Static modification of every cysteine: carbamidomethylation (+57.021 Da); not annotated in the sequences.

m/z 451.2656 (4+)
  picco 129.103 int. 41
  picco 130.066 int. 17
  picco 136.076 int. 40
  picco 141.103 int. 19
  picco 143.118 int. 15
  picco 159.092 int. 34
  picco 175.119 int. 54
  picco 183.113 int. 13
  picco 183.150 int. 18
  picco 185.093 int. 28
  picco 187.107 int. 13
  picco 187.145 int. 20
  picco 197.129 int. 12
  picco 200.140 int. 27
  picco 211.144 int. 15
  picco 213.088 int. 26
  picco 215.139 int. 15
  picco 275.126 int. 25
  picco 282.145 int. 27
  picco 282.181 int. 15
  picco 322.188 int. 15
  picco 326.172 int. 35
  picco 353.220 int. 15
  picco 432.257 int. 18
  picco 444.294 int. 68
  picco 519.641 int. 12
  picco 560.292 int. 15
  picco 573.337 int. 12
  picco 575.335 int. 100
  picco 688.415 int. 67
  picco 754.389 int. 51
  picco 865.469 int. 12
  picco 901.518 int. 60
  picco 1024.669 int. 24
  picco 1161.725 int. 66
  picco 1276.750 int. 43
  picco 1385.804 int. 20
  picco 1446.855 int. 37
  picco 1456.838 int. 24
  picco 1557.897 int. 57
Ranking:
1. NLQAVDHLRPLLSAVR: 90%
PTMs: none | Mass error: +0.6 ppm | Backbone bonds with an ion: 7 of 15 | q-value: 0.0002 | From protein: Dihydroorotate dehydrogenase (quinone) (pyrD, A0ABY3ZBJ7) | Location: 190-205 | Protein's organism: Streptomyces rimosus | Order not fixed by the main ion series: N1-Q3, L8-L12, S13-V15
Peak labels: 175.12 y1, 200.14 a2, 432.26 y4, 688.42 y12^2, 1024.67 y9, 1161.73 y10, 1276.75 y11, 1446.86 y13, 1557.90 y14-17

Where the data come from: Sample organism: Streptomyces rimosus subsp. rimosus. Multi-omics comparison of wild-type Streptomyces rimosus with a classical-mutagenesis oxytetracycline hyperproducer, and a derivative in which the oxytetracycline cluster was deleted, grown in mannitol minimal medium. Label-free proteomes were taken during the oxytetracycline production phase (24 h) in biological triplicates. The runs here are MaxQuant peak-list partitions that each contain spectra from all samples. Digestion protease: trypsin. Mass spectrometer used: Q Exactive HF. Peaks come from MaxQuant's processed lists, in which most multiply charged fragments are given as 1+.